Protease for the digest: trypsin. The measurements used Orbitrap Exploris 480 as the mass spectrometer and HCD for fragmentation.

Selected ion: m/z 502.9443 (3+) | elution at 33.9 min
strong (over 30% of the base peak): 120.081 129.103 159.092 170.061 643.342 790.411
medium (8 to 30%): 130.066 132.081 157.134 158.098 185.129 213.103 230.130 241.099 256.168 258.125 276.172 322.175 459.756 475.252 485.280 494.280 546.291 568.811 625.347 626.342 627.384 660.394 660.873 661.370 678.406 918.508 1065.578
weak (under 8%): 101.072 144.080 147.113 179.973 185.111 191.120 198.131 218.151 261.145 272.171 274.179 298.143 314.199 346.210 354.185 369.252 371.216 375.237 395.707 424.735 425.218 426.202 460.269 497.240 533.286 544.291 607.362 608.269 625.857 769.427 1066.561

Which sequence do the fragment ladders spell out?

The precursor appears at m/z 502.9443 with charge 3+; its neutral mass is 1505.811 Da.

y series, read from the C-terminus, starting from water plus a proton (19.018):
y1 147.113: +128.095 = K
y2 218.151: +71.038 = A
y3 346.210: +128.059 = Q
y4 475.252: +129.042 = E
y5 546.291: +71.039 = A
y6 643.342: +97.051 = P
y7 790.411: +147.069 = F
y8 918.508: +128.097 = K
y9 1065.578: +147.070 = F
Subtracting the last y ion from MH+: 441.24 = a gap, not read here

Putting the steps together: (441.24 Da)FKFPAEQAK. This is not a full sequence.

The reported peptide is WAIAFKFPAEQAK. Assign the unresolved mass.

- WAIA: calculated 441.238, observed 441.24
Calculated mass 1505.803 Da; observed 1505.811 Da.

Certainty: very strong
Peak labels: 147.113: y1 | 218.151: y2 | 346.210: y3 | 475.252: y4 | 546.291: y5 | 643.342: y6 | 322.175: y6 2+ | 790.411: y7 | 395.707: y7 2+ | 918.508: y8 | 459.756: y8 2+ | 1065.578: y9 | 533.286: y9 2+ | 568.811: y10 2+ | 625.347: y11 2+ | 660.873: y12 2+ | 258.125: b2 | 129.103: y1-H2O | 230.130: a2 | 157.134: AI-CO internal | 185.129: AI internal | 256.168: AIA internal | 276.172: FK internal | 298.143: PAE internal | 426.202: PAEQ internal | 494.280: AFKF internal | 497.240: PAEQA internal | 101.072: immonium Q | 120.081: immonium F | 159.092: immonium W | 661.370: y12 2+ isotope